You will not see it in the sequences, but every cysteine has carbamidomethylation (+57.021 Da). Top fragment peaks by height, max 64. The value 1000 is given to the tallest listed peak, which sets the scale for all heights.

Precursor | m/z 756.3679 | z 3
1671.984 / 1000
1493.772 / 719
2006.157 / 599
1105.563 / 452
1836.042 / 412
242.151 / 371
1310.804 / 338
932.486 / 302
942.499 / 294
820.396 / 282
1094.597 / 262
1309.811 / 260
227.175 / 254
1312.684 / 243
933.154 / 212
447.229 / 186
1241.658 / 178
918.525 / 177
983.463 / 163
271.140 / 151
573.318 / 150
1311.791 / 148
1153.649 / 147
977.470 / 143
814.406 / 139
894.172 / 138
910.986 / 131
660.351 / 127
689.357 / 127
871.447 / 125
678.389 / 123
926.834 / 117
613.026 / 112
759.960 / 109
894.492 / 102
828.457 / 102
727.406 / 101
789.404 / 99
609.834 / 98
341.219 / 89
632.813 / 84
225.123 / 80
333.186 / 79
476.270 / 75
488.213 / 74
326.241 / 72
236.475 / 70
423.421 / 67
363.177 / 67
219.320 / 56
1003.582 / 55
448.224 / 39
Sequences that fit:
#1 DLRQFPNIDNAYMELGTNR (prob. 90%)
Chemical formula: C97H151N29O32S; Theoretical neutral mass: 2266.0801 Da; Precursor error: +0.8 ppm; Matched intensity: 10%; Bond coverage: 6 of 18; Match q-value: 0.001
Assignments:
mz,ion
447.229,y4
660.351,b5
689.357,y6
820.396,y7
871.447,b7
983.463,y8
Looks chimeric with: IQVTGSEGELGIYPGHAPLLTAIKPGMIR (4+), giving b2 242.151, b3 341.219, y5 573.318, y12 1309.811, y16 1671.984

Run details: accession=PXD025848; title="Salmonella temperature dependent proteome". Species sampled: Salmonella enterica subsp. enterica serovar Typhimurium str. 14028S. Conditions of this sample: strain: 14028s (NCTC 12023); genotype: wild type; material: whole cell lysate; treatment: growth temperature 20 °C; medium: LB medium. The proteins had been digested by trypsin. Instrument of acquisition: Q Exactive.